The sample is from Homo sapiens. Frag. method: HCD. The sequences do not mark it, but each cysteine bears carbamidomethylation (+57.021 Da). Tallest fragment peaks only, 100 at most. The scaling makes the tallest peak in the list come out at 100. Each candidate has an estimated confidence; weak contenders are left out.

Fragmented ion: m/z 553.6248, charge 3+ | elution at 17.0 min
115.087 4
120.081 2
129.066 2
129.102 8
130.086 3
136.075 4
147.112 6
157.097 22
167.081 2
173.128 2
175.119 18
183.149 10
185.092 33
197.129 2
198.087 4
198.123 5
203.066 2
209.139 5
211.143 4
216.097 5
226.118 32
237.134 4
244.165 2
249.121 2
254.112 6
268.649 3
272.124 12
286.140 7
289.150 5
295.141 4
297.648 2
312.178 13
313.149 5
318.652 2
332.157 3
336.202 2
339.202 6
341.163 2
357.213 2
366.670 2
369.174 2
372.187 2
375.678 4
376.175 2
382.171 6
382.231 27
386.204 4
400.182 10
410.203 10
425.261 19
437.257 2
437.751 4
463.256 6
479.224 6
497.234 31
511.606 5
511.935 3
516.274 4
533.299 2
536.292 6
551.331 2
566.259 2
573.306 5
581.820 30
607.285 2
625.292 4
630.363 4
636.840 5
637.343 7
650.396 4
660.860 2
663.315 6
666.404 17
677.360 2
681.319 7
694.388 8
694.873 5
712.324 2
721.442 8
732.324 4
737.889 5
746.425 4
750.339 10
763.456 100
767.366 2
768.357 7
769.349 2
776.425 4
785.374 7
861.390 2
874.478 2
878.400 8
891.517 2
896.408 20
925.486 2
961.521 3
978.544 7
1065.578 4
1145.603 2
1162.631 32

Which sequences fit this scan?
{"SPSPQPSSQPLQIHR": "fairly high", "PSSPQPSSQPLQIHR": "very low"}
Two adjacent residues could be the other way round.

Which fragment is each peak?
157.097	a2
167.081	b2-H2O
175.119	y1
183.149	PL-CO internal
185.092	b2
198.087	SQ-H2O internal
198.123	PQ-CO internal
211.143	PL internal
216.097	SQ internal
226.118	PQ internal
254.112	b3-H2O
268.649	y4-NH3++
272.124	b3
295.141	SPQ-H2O internal
312.178	y2
313.149	SPQ internal
339.202	QPL internal
369.174	b4
382.231	y6++
400.182	QPSS internal
410.203	PSPQ internal
425.261	y3
437.751	y7-NH3++
463.256	y12+++
479.224	b5-H2O
497.234	b5
536.292	y4-NH3
573.306	y10-NH3++
581.820	y10++
625.292	PQPSSQ internal
636.840	y11-H2O++
637.343	y11-H2O++ M+1
663.315	b7-H2O
666.404	y5
681.319	b7
737.889	y13++
746.425	y6-NH3
750.339	b8-H2O
763.456	y6
768.357	b8
878.400	b9-H2O
891.517	y7
896.408	b9
961.521	y8-NH3
978.544	y8
1065.578	y9
1145.603	y10-NH3
1162.631	y10